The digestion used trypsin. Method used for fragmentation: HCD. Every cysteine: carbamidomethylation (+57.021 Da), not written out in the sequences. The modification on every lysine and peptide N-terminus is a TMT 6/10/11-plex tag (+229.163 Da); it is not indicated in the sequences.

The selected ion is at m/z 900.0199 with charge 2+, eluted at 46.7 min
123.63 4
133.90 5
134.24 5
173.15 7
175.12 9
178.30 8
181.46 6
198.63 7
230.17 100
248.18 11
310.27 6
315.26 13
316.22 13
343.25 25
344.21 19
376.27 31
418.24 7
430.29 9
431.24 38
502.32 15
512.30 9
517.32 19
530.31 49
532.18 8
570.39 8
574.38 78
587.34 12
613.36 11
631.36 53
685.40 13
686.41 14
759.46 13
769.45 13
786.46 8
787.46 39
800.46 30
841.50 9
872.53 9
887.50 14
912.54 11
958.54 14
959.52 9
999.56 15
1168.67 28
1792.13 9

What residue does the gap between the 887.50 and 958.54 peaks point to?
gap=71.04; residue=alanine (A); residue mass=71.04

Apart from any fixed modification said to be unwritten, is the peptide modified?
The answer is no.

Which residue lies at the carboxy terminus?
Lysine, i.e. K.

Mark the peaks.
230.17 tag ion | 316.22 a1 | 344.21 b1 | 376.27 y1 | 431.24 b2 | 502.32 a3 | 512.30 b3-H2O | 530.31 b3 | 574.38 y3 | 613.36 b4-H2O | 631.36 b4 | 685.40 y4-H2O | 800.46 y5 | 841.50 b6 | 887.50 y6 | 912.54 b7 | 958.54 y7 | 999.56 b8 | 1168.67 y9

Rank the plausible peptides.
NSVTPLASPEPTK, 99%

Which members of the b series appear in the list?
b1, b2, b3, b4, b6, b7 and b8.

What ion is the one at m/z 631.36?
The ion observed at m/z 631.36 is b4. It represents the first 4 residues (NSVT), charge 1+.

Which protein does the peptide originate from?
6-phosphofructo-2-kinase/fructose-2,6-bisphosphatase 3 (PFKFB3, Q16875, Homo sapiens), residues 460 to 472; it is shared, with other genes numbering 1.

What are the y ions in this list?
y1, y3, y5, y6, y7 and y9.